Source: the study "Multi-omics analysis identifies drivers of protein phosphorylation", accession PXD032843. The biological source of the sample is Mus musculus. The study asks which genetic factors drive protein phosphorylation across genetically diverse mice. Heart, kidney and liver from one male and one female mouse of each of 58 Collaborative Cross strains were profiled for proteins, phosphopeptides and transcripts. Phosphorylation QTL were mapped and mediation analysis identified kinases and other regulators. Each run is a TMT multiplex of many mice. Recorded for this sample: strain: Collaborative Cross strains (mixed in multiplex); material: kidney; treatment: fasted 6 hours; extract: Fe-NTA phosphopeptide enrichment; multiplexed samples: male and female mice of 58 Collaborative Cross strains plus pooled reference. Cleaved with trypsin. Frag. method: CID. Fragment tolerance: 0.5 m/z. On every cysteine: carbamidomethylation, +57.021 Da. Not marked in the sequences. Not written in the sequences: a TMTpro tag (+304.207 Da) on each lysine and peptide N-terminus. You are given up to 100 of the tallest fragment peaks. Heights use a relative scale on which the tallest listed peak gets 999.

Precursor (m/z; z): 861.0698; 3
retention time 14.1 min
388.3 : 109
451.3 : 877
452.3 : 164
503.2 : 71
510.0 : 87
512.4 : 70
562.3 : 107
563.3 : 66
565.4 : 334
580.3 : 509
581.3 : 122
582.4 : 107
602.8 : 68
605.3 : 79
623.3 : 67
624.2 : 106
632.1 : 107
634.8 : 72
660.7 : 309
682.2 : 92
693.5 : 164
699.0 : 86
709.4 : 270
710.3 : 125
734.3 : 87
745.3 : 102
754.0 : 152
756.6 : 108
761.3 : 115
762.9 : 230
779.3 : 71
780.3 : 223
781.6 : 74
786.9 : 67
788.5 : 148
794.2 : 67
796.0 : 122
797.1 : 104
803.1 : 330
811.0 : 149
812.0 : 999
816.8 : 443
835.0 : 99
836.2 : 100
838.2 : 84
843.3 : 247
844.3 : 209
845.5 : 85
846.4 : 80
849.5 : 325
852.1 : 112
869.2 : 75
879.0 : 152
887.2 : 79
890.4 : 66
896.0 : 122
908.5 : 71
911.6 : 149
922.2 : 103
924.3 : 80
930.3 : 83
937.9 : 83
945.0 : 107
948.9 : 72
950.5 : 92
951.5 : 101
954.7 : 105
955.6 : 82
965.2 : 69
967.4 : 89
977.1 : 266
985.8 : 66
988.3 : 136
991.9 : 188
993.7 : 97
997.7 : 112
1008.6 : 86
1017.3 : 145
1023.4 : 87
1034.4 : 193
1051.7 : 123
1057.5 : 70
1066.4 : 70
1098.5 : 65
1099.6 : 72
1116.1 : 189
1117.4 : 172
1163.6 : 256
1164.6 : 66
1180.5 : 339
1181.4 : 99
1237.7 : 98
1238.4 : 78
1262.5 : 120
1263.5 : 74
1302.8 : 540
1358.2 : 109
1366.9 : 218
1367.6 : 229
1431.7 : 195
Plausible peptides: {"SVNEENGEVS[+79.9663]EDQSQNK": "very likely, 95%", "SVNEENGEVSEDQS[+79.9663]QNK": "long shot, 5%"}
Same sequence; the site is what is uncertain.
Modified residues: phosphorylation on S10; Calculated monoisotopic mass: 2580.1838 Da; Precursor mass error: +1.5 ppm; Explained intensity: 30%; Precursor neutral mass: 2580.188 Da; Residues the ladder does not order: S1-N3, E5-N6, S10-E11, Q13-S14
Peak identities, taking the likeliest candidate: 451.3 (y_1) | 565.4 (y_2) | 693.5 (y_3) | 908.5 (y_5) | 1023.4 (y_6) | 512.4 (y_6^2) | 803.1 (y_11^2) | 924.3 (y_13^2) | 605.3 (b_3) | 734.3 (b_4) | 1034.4 (b_7) | 1163.6 (b_8) | 1262.5 (b_9) | 632.1 (b_9^2) | 945.0 (b_14^2) | 890.4 (y_5-H2O) | 754.0 (y_11-H3PO4^2) | 811.0 (y_12-H3PO4^2) | 788.5 (b_12-H3PO4^2) | 896.0 (b_14-H3PO4^2) | 660.7 (y_8^2 or y_9-H3PO4^2) | 780.3 (y_4 or b_11^2) | 1017.3 (b_7-NH3 or b_16-H3PO4^2) | 452.3 (y_1 13C) | 1164.6 (b_8 13C) | 1263.5 (b_9 13C)